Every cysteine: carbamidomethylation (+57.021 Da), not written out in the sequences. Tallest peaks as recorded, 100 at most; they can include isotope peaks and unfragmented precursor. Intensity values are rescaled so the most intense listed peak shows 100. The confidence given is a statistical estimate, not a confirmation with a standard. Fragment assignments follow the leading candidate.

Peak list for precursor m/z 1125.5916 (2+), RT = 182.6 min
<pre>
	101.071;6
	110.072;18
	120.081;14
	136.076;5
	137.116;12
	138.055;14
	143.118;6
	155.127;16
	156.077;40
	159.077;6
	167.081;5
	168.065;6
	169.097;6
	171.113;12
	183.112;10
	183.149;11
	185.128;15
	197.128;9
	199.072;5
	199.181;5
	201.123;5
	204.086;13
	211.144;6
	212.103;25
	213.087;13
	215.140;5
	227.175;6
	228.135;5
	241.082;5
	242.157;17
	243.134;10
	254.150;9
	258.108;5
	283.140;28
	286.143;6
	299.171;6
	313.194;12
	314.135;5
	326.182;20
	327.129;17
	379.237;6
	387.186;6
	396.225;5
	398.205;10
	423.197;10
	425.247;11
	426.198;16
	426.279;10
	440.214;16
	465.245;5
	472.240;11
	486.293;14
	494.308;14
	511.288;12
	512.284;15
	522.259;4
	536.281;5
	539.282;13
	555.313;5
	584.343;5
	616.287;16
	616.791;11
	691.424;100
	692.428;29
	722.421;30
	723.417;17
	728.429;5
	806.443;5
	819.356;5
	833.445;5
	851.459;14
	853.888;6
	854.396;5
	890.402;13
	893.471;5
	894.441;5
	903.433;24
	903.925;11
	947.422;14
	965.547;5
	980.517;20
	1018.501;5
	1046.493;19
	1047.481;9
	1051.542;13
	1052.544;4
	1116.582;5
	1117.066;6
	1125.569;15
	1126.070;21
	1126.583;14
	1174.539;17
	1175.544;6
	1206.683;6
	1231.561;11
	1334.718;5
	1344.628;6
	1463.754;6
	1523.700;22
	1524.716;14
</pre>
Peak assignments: 156.077 is y1, 722.421 is y7, 326.182 is y3, 110.072 is immonium H, 327.129 is internal PDN, 426.198 is internal PDNV, 440.214 is b4, 512.284 is y5, 851.459 is y8, 120.081 is immonium F, 539.282 is b5, 511.288 is a5, 425.247 is y4, 183.149 is a2, 1117.066 is precursor-17(2+), 211.144 is b2, 258.108 is internal EGA, 833.445 is y8-18, 1334.718 is y13, 1116.582 is precursor-18(2+), 522.259 is b5-17
Candidate: LPDNVTFEEGALIEPLSVGIH (99%)
Bond coverage: 10 of 20 | From protein: Sorbitol dehydrogenase (SORD, Q00796) | Position in protein: 143-163 | Neutral mass: 2249.169 Da

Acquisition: Biological source: Homo sapiens. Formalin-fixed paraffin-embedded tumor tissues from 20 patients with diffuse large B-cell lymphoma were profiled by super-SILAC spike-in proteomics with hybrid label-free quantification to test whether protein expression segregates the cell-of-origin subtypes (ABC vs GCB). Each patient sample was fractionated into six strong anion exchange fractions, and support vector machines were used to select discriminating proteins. Experimental condition: material: formalin-fixed paraffin-embedded tumor tissue; clinical group: diffuse large B-cell lymphoma; mixed: patient tumor and super-SILAC cell line standard; extract: tryptic peptides, strong anion exchange fractionation. Fragmentation was carried out by HCD.